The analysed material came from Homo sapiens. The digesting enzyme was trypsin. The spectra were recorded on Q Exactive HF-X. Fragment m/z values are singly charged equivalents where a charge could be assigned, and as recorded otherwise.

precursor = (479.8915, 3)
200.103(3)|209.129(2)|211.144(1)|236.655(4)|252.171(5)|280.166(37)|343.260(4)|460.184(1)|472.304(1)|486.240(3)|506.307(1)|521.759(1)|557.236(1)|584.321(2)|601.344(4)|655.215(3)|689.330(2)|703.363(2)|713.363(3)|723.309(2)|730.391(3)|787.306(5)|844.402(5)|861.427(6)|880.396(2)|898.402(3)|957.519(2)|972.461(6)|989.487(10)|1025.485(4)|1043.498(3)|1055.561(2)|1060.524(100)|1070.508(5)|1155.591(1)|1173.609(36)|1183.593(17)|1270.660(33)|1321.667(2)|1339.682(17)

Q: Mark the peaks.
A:
y2+ 343.260
y3+ 472.304
y3++ 236.655
y4+ 601.344
y5+ 730.391
y6+ 861.427
y7+ 989.487
y8+ 1060.524
y9+ 1173.609
y10+ 1270.660
y4-NH3+ 584.321
y5-NH3+ 713.363
y6-NH3+ 844.402
y7-NH3+ 972.461
y7-H2O++ 486.240
y8-NH3+ 1043.498
y8-H2O++ 521.759
y9-H2O+ 1155.591
b3-H3PO4+ 280.166
AQ internal 200.103
PL internal 211.144
AQME internal 460.184

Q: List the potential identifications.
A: S[Phospho]PLAQMEEER[Label:13C(6)]R[Label:13C(6)]
P(correct): 0.99

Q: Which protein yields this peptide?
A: Septin-7 (SEPTIN7, Q16181), residues 334 to 344.

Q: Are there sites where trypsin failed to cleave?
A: None were missed.